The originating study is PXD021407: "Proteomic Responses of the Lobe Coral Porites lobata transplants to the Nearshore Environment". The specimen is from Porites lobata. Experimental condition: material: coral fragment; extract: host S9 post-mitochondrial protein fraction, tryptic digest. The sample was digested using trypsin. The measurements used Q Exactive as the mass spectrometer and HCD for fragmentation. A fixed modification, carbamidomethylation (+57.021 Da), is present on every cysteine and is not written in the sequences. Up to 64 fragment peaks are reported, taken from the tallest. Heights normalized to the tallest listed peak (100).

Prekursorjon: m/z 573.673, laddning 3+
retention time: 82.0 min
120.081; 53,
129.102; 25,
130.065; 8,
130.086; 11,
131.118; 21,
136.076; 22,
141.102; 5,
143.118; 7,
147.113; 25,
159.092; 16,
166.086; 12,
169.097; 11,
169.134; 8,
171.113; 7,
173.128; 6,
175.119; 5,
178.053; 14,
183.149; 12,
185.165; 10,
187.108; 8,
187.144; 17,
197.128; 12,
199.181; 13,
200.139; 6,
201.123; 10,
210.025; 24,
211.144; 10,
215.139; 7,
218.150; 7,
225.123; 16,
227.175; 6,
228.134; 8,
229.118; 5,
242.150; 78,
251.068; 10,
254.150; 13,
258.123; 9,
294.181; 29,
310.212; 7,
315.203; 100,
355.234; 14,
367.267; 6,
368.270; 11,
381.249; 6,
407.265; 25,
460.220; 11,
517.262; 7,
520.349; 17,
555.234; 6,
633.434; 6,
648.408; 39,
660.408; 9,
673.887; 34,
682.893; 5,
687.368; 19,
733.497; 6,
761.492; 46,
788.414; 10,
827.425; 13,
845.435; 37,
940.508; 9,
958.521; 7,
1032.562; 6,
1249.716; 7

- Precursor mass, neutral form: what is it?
  The value is 1717.997 Da, the product of (m/z − 1.00728) and 3.

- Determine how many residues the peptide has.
  Residue count: 17.

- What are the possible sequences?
    LQLPPVLLGTLGSDPAK (prob. 99%)

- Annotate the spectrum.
  315.203: y3
242.150: b2
761.492: b7
648.408: b6
845.435: y9
673.887: y14-H2O^2
294.181: internal PPV
407.265: internal LPPV
147.113: y1
129.102: y1-H2O
687.368: y7
520.349: internal PPVLL
187.144: internal TL-CO
225.123: b2-NH3
355.234: b3
199.181: internal LL-CO
827.425: y9-H2O
183.149: internal LP-CO
197.128: internal PV
130.086: y1-NH3
169.097: internal PA
201.123: y2-NH3
788.414: y8
211.144: internal LP
940.508: y10-H2O
169.134: internal PV-CO
1249.716: y13-H2O
171.113: internal LG
215.139: internal TL
143.118: internal LG-CO
958.521: y10
517.262: y5
218.150: y2
310.212: internal PVL
733.497: a7
227.175: internal LL
200.139: y2-H2O
682.893: y14^2
141.102: internal PA-CO

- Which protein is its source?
  Peptidase M20 dimerisation domain-containing protein (PLOB_00001864, A0ABN8Q3K1), residues 60 to 76.

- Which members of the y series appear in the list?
  y1, y2, y3, y5, y7, y8, y9, y10 and y14.

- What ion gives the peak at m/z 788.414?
  m/z 788.414 represents y8, namely the last 8 residues (TLGSDPAK), charge 1+.

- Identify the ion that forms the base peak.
  That peak, m/z 315.203, is y3: the last 3 residues (PAK), charge 1+.